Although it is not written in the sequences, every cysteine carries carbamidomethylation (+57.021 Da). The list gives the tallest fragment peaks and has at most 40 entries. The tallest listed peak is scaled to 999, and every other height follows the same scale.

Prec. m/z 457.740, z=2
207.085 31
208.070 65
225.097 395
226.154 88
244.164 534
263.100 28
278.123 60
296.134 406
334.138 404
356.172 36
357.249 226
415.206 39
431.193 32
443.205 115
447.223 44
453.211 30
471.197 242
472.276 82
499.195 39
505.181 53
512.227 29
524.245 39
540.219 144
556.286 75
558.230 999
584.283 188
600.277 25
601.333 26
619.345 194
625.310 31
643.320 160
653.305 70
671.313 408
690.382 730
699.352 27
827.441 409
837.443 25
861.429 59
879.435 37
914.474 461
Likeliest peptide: SHAFDLPK (secure)
Mods: none
Calculated mass: 913.4658 Da
Bond coverage: 6 of 7
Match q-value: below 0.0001
From protein: Large ribosomal subunit protein uL4 (rplD, B8H4D5)
Organism: Caulobacter vibrioides
Residues whose order the peaks leave open: P7-K8
Peak labels: 207.09: b2-H2O, 225.10: b2, 226.15: y2-H2O, 244.16: y2, 263.10: internal FD, 278.12: b3-H2O, 296.13: b3, 334.14: internal AFD, 356.17: internal HAF, 357.25: y3, 415.21: a4, 443.21: b4, 447.22: internal AFDL, 471.20: internal HAFD, 472.28: y4, 540.22: b5-H2O, 558.23: b5, 601.33: y5-H2O, 619.35: y5, 643.32: a6, 653.31: b6-H2O, 671.31: b6, 690.38: y6, 827.44: y7, 914.47: precursor

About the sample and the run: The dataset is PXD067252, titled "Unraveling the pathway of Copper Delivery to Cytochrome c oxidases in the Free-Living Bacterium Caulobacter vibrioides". The sample comes from Caulobacter vibrioides NA1000. Sample conditions: strain: NA1000; material: whole cells. The proteins were cleaved with trypsin. Acquisition was done on timsTOF Pro.